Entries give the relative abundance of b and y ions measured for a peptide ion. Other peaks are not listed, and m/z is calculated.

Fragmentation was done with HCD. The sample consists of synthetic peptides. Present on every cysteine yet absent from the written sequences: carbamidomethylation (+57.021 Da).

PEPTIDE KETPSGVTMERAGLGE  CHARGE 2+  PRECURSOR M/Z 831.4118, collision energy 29
148.060	40	y1
205.082	64	y2
258.145	256	b2
318.166	24	y3
359.193	746	b3
446.225	24	y5
456.245	15	b4
543.277	52	b5
600.299	34	b6
602.326	130	y6
603.793	14	y12²⁺
608.803	35	b11²⁺
644.322	35	b12²⁺
652.319	377	y13²⁺
672.832	37	b13²⁺
699.367	126	b7
702.843	425	y14²⁺
729.375	99	b14²⁺
731.368	110	y7
757.885	95	b15²⁺
800.415	61	b8
862.409	156	y8
931.455	17	b9
963.456	520	y9
1060.498	24	b10
1062.525	110	y10
1119.546	208	y11
1206.578	200	y12
1303.631	999	y13
1404.679	160	y14
1533.721	34	y15

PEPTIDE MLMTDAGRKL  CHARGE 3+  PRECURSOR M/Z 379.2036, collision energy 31
132.102	166	y1
245.132	200	b2
260.197	104	y2
272.682	193	y5²⁺
330.195	37	y6²⁺
380.719	271	y7²⁺
416.298	30	y3
446.239	100	y8²⁺
473.319	280	y4
544.357	910	y5
659.383	999	y6
760.431	881	y7
891.472	161	y8

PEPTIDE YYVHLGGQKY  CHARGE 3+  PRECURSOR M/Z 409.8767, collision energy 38
182.081	640	y1
310.176	999	y2
327.134	136	b2
401.714	270	y7²⁺
495.256	175	y4
552.278	577	y5
665.362	454	y6
802.421	380	y7

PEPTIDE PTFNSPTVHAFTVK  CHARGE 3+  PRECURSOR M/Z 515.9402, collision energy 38
147.113	999	y1
199.108	603	b2
246.181	250	y2
346.176	99	b3
347.229	238	y3
351.700	217	y6²⁺
460.219	156	b4
491.243	235	b9²⁺
494.297	306	y4
500.285	530	y9²⁺
526.762	163	b10²⁺
543.801	156	y10²⁺
547.251	271	b5
565.334	485	y5
702.393	639	y6
801.462	145	y7
902.509	182	y8
999.562	441	y9
1086.594	202	y10
1200.637	81	y11

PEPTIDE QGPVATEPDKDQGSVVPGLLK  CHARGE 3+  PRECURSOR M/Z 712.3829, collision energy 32
147.113	135	y1
186.087	84	b2
260.197	172	y2
264.181	14	y5²⁺
283.140	54	b3
313.715	4	y6²⁺
373.281	36	y3
382.208	25	b4
430.302	37	y4
453.246	31	b5
527.355	999	y5
554.293	8	b6
569.772	7	b11²⁺
620.867	81	y12²⁺
626.424	148	y6
678.380	21	y13²⁺
683.336	22	b7
725.492	58	y7
726.906	479	y14²⁺
755.363	6	b15²⁺
791.428	44	y15²⁺
812.524	52	y8
841.952	130	y16²⁺
869.545	157	y9
877.470	205	y17²⁺
927.004	28	y18²⁺
975.531	53	y19²⁺
997.604	48	y10
1004.042	21	y20²⁺
1112.631	67	y11
1138.537	12	b11
1240.726	15	y12
1355.753	9	y13
1452.806	49	y14

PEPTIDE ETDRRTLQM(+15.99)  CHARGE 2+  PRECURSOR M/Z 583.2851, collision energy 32
166.053	483	y1
294.112	73	y2
410.727	756	y6²⁺
436.733	222	b7²⁺
468.240	999	y7²⁺
500.762	287	b8²⁺
518.764	438	y8²⁺

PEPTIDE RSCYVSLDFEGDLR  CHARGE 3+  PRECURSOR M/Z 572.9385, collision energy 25
175.119	102	y1
202.589	11	b3²⁺
244.140	22	b2
284.121	68	b4²⁺
288.203	574	y2
295.151	6	y5²⁺
333.655	104	b5²⁺
368.685	158	y6²⁺
377.171	242	b6²⁺
403.230	70	y3
404.171	185	b3
426.198	36	y7²⁺
433.713	25	b7²⁺
460.251	946	y4
482.740	31	y8²⁺
491.227	63	b8²⁺
526.256	22	y9²⁺
564.761	21	b9²⁺
567.234	660	b4
589.294	881	y5
629.282	11	b10²⁺
657.793	7	b11²⁺
666.303	859	b5
736.362	999	y6
753.335	722	b6
851.389	989	y7
866.419	258	b7
964.473	136	y8
981.446	705	b8
1051.505	328	y9
1128.514	63	b9
1150.574	6	y10

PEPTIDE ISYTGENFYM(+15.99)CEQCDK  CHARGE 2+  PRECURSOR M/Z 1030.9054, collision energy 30
147.113	200	y1
201.123	268	b2
262.140	267	y2
422.170	582	y3
465.234	208	b4
550.229	380	y4
679.272	274	y5
705.760	127	y10²⁺
839.302	786	y6
912.410	92	b8
986.338	698	y7
1149.401	999	y8
1296.469	643	y9
1410.512	500	y10
1539.555	106	y11
1596.576	460	y12
1697.624	207	y13

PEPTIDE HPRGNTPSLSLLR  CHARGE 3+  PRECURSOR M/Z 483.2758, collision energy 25
175.119	60	y1
196.114	7	b3²⁺
224.624	2	b4²⁺
235.119	13	b2
244.663	7	y4²⁺
281.646	26	b5²⁺
288.203	24	y2
301.205	14	y5²⁺
332.170	252	b6²⁺
380.696	37	b7²⁺
393.248	304	y7²⁺
401.287	43	y3
424.212	171	b8²⁺
443.771	20	y8²⁺
448.242	2	b4
480.754	100	b9²⁺
488.319	232	y4
524.270	46	b10²⁺
562.284	23	b5
580.812	23	b11²⁺
601.403	99	y5
607.354	14	y11²⁺
637.354	15	b12²⁺
655.881	999	y12²⁺
663.332	65	b6
688.435	118	y6
785.488	131	y7
847.417	12	b8
886.536	3	y8
960.501	4	b9
1047.533	1	b10
1057.600	4	y10

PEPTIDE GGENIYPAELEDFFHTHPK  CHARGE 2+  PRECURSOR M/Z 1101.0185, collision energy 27
244.093	40	b3
244.166	68	y2
358.136	110	b4
381.224	28	y3
471.220	191	b5
482.272	51	y4
619.331	56	y5
634.283	169	b6
700.336	15	y11²⁺
766.399	30	y6
784.381	301	y13²⁺
802.373	18	b8
865.912	281	y14²⁺
913.468	65	y7
922.454	17	y15²⁺
931.416	25	b9
979.439	55	b17²⁺
979.476	55	y16²⁺
1028.495	37	y8
1157.537	51	y9
1270.621	88	y10
1399.664	46	y11
1470.701	71	y12
1567.754	999	y13
1730.817	250	y14

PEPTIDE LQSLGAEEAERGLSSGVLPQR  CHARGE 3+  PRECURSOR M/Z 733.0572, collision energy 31
175.119	52	y1
242.150	324	b2
329.182	121	b3
400.230	41	y3
513.314	15	y4
585.341	17	y11²⁺
669.404	18	y6
685.381	56	y13²⁺
721.368	46	b14²⁺
749.902	67	y14²⁺
756.436	27	y7
814.424	108	y15²⁺
843.468	40	y8
849.942	114	y16²⁺
878.453	612	y17²⁺
934.995	199	y18²⁺
978.511	999	y19²⁺
1042.540	49	y20²⁺

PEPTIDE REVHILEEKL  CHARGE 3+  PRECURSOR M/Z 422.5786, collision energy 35
132.102	167	y1
260.197	174	y2
261.643	330	b4²⁺
286.151	82	b2
318.185	197	b5²⁺
374.727	69	b6²⁺
385.219	304	b3
389.239	41	y3
439.248	103	b7²⁺
503.769	25	b8²⁺
518.282	52	y4
522.278	999	b4
567.817	14	b9²⁺
631.366	54	y5
635.362	163	b5
748.446	58	b6
877.489	63	b7
1006.532	23	b8

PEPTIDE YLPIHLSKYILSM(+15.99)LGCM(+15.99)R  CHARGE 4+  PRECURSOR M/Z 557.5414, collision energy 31
175.119	199	y1
241.596	22	y3²⁺
270.107	32	y4²⁺
277.155	463	b2
322.154	43	y2
326.649	112	y5²⁺
400.167	83	y6²⁺
443.683	88	y7²⁺
476.784	144	b8²⁺
482.185	223	y3
539.206	999	y4
558.316	722	b9²⁺
580.958	392	y14³⁺
651.004	392	y16³⁺
652.291	516	y5
688.698	32	y17³⁺
745.862	114	y12²⁺
799.326	137	y6
802.404	162	y13²⁺
870.933	183	y14²⁺
886.358	289	y7
952.561	137	b8
999.442	137	y8

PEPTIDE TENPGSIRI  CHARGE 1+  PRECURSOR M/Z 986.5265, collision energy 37
231.098	638	b2
288.203	418	y2
345.140	532	b3
586.247	307	b6
642.393	591	y6
756.436	999	y7
855.432	330	b8